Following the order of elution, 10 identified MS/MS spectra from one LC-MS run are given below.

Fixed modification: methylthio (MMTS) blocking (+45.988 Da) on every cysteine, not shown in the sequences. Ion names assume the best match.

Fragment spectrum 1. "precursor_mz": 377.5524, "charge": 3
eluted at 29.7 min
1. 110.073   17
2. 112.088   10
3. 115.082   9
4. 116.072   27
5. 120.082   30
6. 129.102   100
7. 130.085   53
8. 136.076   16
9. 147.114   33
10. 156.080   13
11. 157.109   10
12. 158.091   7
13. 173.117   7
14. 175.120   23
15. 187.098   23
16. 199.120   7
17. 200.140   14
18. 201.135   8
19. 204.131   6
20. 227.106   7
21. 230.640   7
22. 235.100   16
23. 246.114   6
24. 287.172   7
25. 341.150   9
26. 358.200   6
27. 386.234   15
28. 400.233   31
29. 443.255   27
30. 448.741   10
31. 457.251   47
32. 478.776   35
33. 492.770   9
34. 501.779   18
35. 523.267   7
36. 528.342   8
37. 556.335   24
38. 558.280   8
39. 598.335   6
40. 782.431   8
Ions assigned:
147.114: y1 +K
558.280: y5
230.640: b3++ +RFR
400.233: b6++ +LPE
457.251: b7++ +N
492.770: b8++ +A
129.102: y1-H2O
130.085: y1-NH3
200.140: y2-H2O
478.776: y8-H2O++
443.255: b3-NH3
556.335: b4-NH3
782.431: b6-NH3
448.741: b7-NH3++
120.082: immonium F
Call: RFRLPENAK
Reliability: 99%
Backbone bonds with an ion: 5 of 8 | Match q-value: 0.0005

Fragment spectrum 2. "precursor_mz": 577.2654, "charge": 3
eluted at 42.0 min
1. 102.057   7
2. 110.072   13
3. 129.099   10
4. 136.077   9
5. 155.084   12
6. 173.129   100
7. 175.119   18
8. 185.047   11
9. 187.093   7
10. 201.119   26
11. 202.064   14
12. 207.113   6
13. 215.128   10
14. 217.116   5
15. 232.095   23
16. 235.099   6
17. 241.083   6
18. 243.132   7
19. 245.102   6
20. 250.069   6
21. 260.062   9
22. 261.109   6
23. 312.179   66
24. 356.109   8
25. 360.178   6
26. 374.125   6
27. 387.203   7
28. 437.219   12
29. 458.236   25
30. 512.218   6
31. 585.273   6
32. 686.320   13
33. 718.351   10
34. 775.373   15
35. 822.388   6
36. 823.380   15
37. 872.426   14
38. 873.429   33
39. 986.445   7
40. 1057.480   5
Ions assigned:
175.119: y1 +R
312.179: y2 +H
585.273: y5 +TGD
686.320: y6 +T
823.380: y7 +H
986.445: y8 +Y
1057.480: y9 +A
173.129: a2
243.132: int LE
110.072: immonium H
136.077: immonium Y
Call: SLEEDVAYHTTGDHR
Reliability: 99%
Backbone bonds with an ion: 7 of 14 | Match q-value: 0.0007

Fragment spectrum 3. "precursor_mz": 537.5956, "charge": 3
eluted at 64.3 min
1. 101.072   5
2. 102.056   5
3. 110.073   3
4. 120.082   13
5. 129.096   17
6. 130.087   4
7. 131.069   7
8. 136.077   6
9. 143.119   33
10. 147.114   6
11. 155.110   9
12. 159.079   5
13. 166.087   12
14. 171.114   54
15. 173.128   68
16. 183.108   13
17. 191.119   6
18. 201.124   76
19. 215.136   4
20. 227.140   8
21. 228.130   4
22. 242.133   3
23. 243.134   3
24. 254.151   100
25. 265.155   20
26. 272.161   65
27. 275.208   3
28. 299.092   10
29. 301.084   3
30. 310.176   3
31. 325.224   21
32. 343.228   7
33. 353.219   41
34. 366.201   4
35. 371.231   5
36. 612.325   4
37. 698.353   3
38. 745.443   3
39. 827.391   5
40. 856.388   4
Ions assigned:
147.114: y1 +K
275.208: y2 +K
698.353: y5 +EMY
827.391: y6 +E
130.087: y1-NH3
101.072: a2
102.056: immonium E
136.077: immonium Y
Call: AGLEADNLEEMYKK
Reliability: 90%
Backbone bonds with an ion: 4 of 13 | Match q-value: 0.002

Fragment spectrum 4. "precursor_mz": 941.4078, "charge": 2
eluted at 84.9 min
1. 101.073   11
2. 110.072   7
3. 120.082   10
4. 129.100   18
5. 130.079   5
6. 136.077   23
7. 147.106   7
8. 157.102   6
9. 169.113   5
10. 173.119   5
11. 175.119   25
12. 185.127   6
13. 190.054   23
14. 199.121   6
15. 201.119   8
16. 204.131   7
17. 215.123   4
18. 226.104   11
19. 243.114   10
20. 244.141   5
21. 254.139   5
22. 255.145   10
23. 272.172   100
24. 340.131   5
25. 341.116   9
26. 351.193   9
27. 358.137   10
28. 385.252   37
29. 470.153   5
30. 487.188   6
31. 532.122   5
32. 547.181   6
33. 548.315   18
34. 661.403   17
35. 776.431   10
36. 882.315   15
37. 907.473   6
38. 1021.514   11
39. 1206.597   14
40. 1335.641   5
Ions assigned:
175.119: y1 +R
272.172: y2 +P
385.252: y3 +I
548.315: y4 +Y
661.403: y5 +L
776.431: y6 +D
907.473: y7 +M
1021.514: y8 +N
1206.597: y10 +GQ
1335.641: y11 +E
190.054: b1 +[Acetyl]-M[Oxidation]
547.181: b4 +QND
255.145: y2-NH3
358.137: int QND
136.077: immonium Y
Call: [Acetyl]-M[Oxidation]QNDEGQNMDLYIPR
Reliability: 99%
Backbone bonds with an ion: 11 of 14 | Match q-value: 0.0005

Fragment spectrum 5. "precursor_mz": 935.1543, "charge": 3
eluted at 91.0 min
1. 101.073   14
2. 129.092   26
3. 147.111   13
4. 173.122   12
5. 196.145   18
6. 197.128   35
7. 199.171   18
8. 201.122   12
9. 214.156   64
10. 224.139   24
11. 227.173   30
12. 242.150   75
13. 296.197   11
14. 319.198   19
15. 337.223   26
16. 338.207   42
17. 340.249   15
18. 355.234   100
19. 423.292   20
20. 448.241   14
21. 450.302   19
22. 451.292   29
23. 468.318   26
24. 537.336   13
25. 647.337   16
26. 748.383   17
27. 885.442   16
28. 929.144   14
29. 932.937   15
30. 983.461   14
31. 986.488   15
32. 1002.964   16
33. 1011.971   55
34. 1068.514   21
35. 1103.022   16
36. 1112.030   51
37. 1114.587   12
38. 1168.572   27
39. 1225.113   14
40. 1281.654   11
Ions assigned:
147.111: y1 +K
319.198: y3 +TA
448.241: y4 +E
647.337: y6 +AQ
748.383: y7 +T
885.442: y8 +H
986.488: y9 +T
1114.587: y10 +K
932.937: y17++
983.461: y18++ +T
1011.971: y19++ +G
1068.514: y20++ +L
1112.030: y21++ +S
1168.572: y22++ +L
1225.113: y23++ +L
1281.654: y24++ +L
242.150: b2 +QL
355.234: b3 +L
468.318: b4 +L
201.122: y2-NH3
1002.964: y19-H2O++
1103.022: y21-H2O++
224.139: b2-H2O
337.223: b3-H2O
338.207: b3-NH3
450.302: b4-H2O
451.292: b4-NH3
101.073: a1
214.156: a2
929.144: precursor-H2O+++
Call: QLLLLSLGTGTNSEFDKTHTAQETAK
Reliability: 99%
Backbone bonds with an ion: 16 of 25 | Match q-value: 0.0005

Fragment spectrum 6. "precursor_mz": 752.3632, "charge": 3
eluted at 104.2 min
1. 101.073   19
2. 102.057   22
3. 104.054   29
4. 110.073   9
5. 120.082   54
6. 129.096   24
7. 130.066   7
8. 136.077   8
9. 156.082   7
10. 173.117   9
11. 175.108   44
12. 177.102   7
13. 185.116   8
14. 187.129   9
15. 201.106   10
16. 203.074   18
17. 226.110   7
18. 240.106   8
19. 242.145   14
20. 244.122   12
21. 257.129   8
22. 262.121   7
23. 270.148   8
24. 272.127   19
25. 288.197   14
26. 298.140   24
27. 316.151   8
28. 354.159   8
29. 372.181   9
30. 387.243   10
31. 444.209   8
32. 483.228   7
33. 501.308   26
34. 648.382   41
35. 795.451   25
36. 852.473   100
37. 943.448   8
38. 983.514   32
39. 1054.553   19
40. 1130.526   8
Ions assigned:
648.382: y5
795.451: y6 +F
852.473: y7 +G
983.514: y8 +M
1054.553: y9 +A
316.151: b3 +DSL
444.209: b4 +Q
943.448: b8
298.140: b3-H2O
104.054: immonium M
120.082: immonium F
Call: DSLQQDKQEEAMGFFNVIR
Reliability: 99%
Backbone bonds with an ion: 8 of 18 | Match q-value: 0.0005 | Protein's organism: Solanum tuberosum

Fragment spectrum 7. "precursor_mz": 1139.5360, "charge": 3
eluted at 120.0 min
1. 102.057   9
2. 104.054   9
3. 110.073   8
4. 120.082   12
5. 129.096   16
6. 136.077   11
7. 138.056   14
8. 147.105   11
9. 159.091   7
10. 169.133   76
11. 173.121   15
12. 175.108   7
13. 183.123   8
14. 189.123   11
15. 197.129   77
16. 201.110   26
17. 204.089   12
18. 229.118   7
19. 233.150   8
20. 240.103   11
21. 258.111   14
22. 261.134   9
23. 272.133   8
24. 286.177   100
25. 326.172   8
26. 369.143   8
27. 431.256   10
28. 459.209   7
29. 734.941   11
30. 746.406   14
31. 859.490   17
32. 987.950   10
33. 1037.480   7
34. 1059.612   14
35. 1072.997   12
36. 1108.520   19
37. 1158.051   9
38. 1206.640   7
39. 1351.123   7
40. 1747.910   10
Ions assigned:
189.123: y2 +VA
286.177: y3 +P
987.950: b17++
1037.480: b18++ +V
1072.997: b19++ +A
1108.520: b20++ +A
1158.051: b21++ +V
1351.123: b24++ +EQE
326.172: int PVE
104.054: immonium M
110.073: immonium H
136.077: immonium Y
Call: LSGDDVGELHYHYYPVEVAAVEQEMAEVPVA
Reliability: 90%
Backbone bonds with an ion: 8 of 30 | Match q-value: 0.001

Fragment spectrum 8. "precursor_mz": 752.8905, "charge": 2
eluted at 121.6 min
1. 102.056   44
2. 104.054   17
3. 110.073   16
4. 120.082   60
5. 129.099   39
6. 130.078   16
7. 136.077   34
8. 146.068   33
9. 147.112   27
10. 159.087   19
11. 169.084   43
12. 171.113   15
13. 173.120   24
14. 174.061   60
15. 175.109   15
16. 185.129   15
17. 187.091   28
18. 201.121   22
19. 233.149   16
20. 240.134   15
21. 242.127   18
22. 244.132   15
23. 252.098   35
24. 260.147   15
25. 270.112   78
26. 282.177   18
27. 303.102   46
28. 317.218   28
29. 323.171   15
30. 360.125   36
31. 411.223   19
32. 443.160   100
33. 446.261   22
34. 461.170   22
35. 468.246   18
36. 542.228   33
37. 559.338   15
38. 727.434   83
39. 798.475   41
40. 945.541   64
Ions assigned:
147.112: y1 +K
317.218: y3 +GI
446.261: y4 +E
559.338: y5 +L
727.434: y7 +PA
798.475: y8 +A
945.541: y9 +F
174.061: b1 +[Acetyl]-M
303.102: b2 +E
360.125: b3 +G
461.170: b4 +T
443.160: b4-H2O
542.228: b5-H2O
171.113: int GI
185.129: int AL
240.134: int APA
411.223: int PALE
468.246: int PALEG
102.056: immonium E
104.054: immonium M
120.082: immonium F
Call: [Acetyl]-MEGTVFAPALEGIK
Reliability: 99%
Backbone bonds with an ion: 11 of 13 | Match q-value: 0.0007

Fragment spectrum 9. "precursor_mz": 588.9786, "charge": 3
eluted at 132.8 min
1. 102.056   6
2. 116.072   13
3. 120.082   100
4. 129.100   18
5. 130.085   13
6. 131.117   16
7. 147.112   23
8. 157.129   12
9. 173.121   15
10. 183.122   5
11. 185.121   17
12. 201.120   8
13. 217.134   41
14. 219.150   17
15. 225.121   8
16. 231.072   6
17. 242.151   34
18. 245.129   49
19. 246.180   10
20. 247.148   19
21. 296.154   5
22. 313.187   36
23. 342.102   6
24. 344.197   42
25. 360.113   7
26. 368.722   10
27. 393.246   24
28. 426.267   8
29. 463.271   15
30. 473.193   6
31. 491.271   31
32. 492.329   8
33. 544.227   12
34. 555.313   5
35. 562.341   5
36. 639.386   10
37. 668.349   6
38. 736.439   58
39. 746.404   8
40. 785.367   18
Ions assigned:
147.112: y1 +K
246.180: y2 +V
393.246: y3 +F
639.386: y5 +FV
736.439: y6 +P
368.722: y6++
242.151: b2 +LQ
313.187: b3 +A
426.267: b4 +L
555.313: b5 +E
785.367: b7 +DD
129.100: y1-H2O
130.085: y1-NH3
225.121: b2-NH3
217.134: int PF-CO
245.129: int PF
344.197: int PFV
102.056: immonium E
120.082: immonium F
Call: LQALEDDPFPFVFVK
Reliability: 99%
Backbone bonds with an ion: 10 of 14 | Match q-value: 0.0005 | Protein's organism: Solanum tuberosum

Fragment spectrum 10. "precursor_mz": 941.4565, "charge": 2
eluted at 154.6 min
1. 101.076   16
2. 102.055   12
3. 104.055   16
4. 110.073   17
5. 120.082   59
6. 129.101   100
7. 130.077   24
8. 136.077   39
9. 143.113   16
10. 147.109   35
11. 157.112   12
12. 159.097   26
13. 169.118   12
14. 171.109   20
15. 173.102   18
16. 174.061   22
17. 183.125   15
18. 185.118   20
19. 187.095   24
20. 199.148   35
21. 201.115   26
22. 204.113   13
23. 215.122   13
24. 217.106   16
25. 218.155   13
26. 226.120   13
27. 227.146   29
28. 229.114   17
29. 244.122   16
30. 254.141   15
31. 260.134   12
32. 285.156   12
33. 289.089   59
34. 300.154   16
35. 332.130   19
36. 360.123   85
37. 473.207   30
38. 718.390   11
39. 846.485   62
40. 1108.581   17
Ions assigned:
846.485: y7
1108.581: y9 +FD
174.061: b1 +[Acetyl]-M
289.089: b2 +D
360.123: b3 +A
473.207: b4 +L
129.101: y1-H2O
332.130: a3
300.154: int DAL
104.055: immonium M
120.082: immonium F
Call: [Acetyl]-MDALDSVFDPLRDFAK
Reliability: 90%
Backbone bonds with an ion: 6 of 15 | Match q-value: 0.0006 | Protein's organism: Solanum tuberosum

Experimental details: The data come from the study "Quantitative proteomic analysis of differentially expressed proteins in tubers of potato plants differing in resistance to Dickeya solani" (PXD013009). The sample material stems from Solanum tuberosum. The study compares tuber proteomes of potato cultivars and diploid Solanum hybrid clones that are highly resistant or susceptible to the soft-rot bacterium Dickeya solani. Tubers were wounded and inoculated with bacteria, mock-inoculated with water, or left intact, and sampled 8 hours later for label-free proteomics. Experimental condition: material: tuber tissue. Proteins were cut into peptides with trypsin. Instrument used: Q Exactive.